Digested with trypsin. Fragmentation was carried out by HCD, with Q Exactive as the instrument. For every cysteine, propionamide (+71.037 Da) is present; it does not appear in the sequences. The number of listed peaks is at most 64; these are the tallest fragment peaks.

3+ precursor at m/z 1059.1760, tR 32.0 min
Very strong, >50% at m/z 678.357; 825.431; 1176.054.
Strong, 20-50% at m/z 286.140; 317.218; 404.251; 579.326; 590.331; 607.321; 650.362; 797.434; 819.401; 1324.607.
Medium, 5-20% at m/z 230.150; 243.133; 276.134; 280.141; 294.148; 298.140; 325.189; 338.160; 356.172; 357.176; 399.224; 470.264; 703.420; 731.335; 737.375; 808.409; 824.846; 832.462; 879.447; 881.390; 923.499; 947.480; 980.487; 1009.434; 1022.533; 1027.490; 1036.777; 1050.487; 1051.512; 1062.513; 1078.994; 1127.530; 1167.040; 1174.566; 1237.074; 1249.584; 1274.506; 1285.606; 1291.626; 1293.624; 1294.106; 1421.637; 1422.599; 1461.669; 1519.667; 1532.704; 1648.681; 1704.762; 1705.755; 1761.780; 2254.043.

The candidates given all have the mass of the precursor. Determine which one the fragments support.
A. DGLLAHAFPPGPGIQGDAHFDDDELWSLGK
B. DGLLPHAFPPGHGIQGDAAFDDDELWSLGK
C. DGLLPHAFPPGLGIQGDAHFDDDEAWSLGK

A. Matched b and y ions by option: 25 for A, 12 for B and 7 for C.

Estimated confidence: confident
Peak identities: [(243.133, "internal-EL"), (280.141, "internal-AHA"), (286.140, "b3"), (317.218, "y3"), (325.189, "internal-GPGI"), (356.172, "internal-HAF"), (399.224, "b4"), (404.251, "y4"), (470.264, "b5"), (579.326, "a6"), (590.331, "y5"), (607.321, "b6"), (650.362, "a7"), (678.357, "b7"), (703.420, "y6"), (731.335, "y12^2+"), (797.434, "a8"), (825.431, "b8"), (832.462, "y7"), (947.480, "y8"), (1050.487, "y19^2+"), (1062.513, "y9"), (1078.994, "y20^2+"), (1127.530, "y21^2+"), (1167.040, "y22-H2O^2+"), (1176.054, "y22^2+"), (1237.074, "b24^2+"), (1249.584, "y23^2+"), (1324.607, "y11"), (1421.637, "b27-NH3^2+"), (1461.669, "y12"), (1532.704, "y13"), (1704.762, "y15"), (1705.755, "y15 isotope"), (2254.043, "y21")]